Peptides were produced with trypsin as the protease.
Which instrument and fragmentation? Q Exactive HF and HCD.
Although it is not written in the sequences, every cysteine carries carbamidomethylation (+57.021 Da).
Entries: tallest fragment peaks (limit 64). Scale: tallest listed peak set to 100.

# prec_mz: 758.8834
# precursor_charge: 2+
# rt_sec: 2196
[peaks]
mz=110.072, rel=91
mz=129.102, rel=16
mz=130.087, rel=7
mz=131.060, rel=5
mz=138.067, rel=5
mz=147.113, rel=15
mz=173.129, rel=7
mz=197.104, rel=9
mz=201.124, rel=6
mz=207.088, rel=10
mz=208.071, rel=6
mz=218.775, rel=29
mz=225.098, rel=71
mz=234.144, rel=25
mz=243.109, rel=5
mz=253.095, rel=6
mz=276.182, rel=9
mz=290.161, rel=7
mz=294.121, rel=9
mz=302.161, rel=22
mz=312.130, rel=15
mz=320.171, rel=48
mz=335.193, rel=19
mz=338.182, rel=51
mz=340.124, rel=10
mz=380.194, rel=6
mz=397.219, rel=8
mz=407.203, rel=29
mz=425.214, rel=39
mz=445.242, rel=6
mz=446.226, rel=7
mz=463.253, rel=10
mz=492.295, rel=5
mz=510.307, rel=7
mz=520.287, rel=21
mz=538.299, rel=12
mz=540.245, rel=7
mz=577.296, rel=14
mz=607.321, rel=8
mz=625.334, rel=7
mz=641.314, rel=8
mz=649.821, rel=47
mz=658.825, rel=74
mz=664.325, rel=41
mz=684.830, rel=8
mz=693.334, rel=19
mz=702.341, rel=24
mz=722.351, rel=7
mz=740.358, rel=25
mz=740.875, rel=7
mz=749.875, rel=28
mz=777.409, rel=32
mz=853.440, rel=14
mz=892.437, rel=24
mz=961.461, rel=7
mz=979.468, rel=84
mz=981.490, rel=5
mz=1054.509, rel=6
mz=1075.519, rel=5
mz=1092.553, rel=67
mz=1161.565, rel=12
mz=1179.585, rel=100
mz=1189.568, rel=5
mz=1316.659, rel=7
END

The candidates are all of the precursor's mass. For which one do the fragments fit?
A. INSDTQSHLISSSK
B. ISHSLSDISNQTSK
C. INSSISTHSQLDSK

Option B, ISHSLSDISNQTSK. Ion matches (b and y): 3 for A, 21 for B and 3 for C.

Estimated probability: 99%
Identified fragments: 147.113: y1 | 234.144: y2 | 335.193: y3 | 463.253: y4 | 577.296: y5 | 664.325: y6 | 777.409: y7 | 892.437: y8 | 979.468: y9 | 1092.553: y10 | 1179.585: y11 | 658.825: y12^2 | 702.341: y13^2 | 201.124: b2 | 338.182: b3 | 425.214: b4 | 538.299: b5 | 625.334: b6 | 740.358: b7 | 853.440: b8 | 1054.509: b10 | 129.102: y1-H2O | 130.087: y1-NH3 | 445.242: y4-H2O | 446.226: y4-NH3 | 961.461: y9-H2O | 1075.519: y10-NH3 | 1161.565: y11-H2O | 649.821: y12-H2O^2 | 693.334: y13-H2O^2 | 320.171: b3-H2O | 407.203: b4-H2O | 520.287: b5-H2O | 607.321: b6-H2O | 722.351: b7-H2O | 173.129: a2 | 397.219: a4 | 510.307: a5 | 749.875: precursor-H2O^2 | 197.104: internal-SH-CO | 207.088: internal-SH-H2O | 225.098: internal-SH | 243.109: internal-NQ | 294.121: internal-SHS-H2O | 312.130: internal-SHS | 110.072: imm(H)